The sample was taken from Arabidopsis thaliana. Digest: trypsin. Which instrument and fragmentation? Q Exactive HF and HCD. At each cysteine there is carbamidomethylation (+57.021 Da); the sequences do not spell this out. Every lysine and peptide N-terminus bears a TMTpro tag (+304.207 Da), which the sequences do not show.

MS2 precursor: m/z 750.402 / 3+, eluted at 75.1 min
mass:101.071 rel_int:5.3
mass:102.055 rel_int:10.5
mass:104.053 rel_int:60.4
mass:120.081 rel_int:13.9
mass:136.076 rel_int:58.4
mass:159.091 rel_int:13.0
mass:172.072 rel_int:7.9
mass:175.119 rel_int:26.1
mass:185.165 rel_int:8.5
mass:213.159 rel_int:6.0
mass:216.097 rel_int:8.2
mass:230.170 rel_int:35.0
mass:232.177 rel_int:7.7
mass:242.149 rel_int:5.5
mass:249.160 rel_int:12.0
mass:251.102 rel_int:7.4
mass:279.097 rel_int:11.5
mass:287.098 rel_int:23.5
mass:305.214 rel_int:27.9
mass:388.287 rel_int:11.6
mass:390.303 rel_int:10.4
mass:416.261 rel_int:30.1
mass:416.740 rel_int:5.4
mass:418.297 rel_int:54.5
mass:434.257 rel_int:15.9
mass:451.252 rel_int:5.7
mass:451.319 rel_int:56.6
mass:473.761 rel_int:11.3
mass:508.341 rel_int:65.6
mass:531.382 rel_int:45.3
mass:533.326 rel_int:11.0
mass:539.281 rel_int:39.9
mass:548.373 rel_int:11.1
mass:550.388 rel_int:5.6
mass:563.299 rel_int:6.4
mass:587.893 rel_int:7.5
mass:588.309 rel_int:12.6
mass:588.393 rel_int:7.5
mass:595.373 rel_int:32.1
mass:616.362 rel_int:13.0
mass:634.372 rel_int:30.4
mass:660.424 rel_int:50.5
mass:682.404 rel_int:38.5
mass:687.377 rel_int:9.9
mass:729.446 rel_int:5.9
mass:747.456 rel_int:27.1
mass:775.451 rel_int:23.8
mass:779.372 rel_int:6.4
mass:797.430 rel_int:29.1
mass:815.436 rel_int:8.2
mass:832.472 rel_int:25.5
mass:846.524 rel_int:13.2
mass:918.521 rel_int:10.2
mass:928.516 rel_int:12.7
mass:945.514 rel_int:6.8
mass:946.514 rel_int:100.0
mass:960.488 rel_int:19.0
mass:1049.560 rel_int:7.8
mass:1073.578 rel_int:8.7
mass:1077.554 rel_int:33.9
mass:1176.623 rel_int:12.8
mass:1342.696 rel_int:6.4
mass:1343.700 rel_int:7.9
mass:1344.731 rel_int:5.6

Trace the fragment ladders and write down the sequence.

Precursor: m/z 750.402; charge: 3+; neutral mass: 2248.184 Da.

For the y series, read from the C-terminus and start from water plus a proton (19.018):
y1 451.319: +432.301 = K(+304.21)
y2 508.341: +57.022 = G
y3 595.373: +87.032 = S
y4 682.404: +87.031 = S
y5 797.430: +115.026 = D
y6 960.488: +163.058 = Y
y7 1073.578: +113.090 = L/I
MH+ - last y ion: 1175.61 = a stretch that the mass alone does not identify

Stepping through the b ions from the N-terminus, beginning from a proton (1.007):
b1 418.297: +417.290 = L/I with the terminal +304.21
b2 531.382: +113.085 = L/I
b3 660.424: +129.042 = E
b4 775.451: +115.027 = possibly D
b5 832.472: +57.021 = G
b6 946.514: +114.042 = N
b7 1077.554: +131.040 = M
b8 1176.623: +99.069 = V

What the steps support is LLE(115.027 Da)GNMVLYDSSGK; they leave the rest open. Each L may be isoleucine.

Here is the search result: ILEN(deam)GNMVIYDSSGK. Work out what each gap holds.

N(deam) accounts for the 115.027 gap (calc. 115.027).
Calculated mass 2248.191 Da; observed 2248.184 Da.

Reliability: 99%
Assignments: 102.055 is immonium E, 104.053 is immonium M, 136.076 is immonium Y, 172.072 is internal GN, 185.165 is internal VI-28, 213.159 is internal VI, 251.102 is internal YD-28, 279.097 is internal YD, 287.098 is internal N(deam)GN, 305.214 is cleaved tag, 390.303 is a1, 418.297 is b1, 451.319 is y1, 508.341 is y2, 531.382 is b2, 595.373 is y3, 660.424 is b3, 682.404 is y4, 747.456 is a4, 775.451 is b4, 797.430 is y5, 832.472 is b5, 918.521 is a6, 946.514 is b6, 960.488 is y6, 1049.560 is a7, 1073.578 is y7, 1077.554 is b7, 1176.623 is b8